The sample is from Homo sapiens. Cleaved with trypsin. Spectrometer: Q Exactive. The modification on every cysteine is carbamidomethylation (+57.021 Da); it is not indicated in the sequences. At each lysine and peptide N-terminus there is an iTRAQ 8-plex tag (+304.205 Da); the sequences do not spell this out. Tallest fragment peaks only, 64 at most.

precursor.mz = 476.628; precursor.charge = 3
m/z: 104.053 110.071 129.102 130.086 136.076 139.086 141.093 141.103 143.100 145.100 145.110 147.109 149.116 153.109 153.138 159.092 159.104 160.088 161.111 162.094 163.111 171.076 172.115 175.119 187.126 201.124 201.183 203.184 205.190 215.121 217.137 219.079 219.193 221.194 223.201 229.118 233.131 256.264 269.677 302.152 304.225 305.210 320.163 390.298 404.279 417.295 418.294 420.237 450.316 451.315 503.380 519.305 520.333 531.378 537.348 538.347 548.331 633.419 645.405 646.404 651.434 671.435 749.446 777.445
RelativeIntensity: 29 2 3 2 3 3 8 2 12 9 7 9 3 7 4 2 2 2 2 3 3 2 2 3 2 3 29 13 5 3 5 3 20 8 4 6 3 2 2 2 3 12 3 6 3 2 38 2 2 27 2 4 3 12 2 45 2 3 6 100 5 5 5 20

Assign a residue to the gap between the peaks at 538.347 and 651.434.
Between the peaks lies a gap of 113.087, matching leucine or isoleucine (L/I), for which the residue mass is 113.084.

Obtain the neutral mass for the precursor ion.
1426.862 Da [(m/z − 1.00728) × 3].

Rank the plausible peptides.
LLDMLSK (0.98)

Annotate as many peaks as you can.
Imm-M 104.053; int LS 201.124; int LD 229.118; y2^2 269.677; cleaved tag 305.210; a1 390.298; b1 418.294; y1 451.315; a2 503.380; y2-H2O 520.333; b2 531.378; y2 538.347; y3-H2O 633.419; b3 646.404; y3 651.434; a4 749.446; b4 777.445

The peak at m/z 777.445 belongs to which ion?
m/z: 777.445 | Ion: b4 | Description: the first 4 residues (LLDM), charge 1+

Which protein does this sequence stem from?
Rabankyrin-5 (ANKFY1, Q9P2R3), residues 1094 to 1100.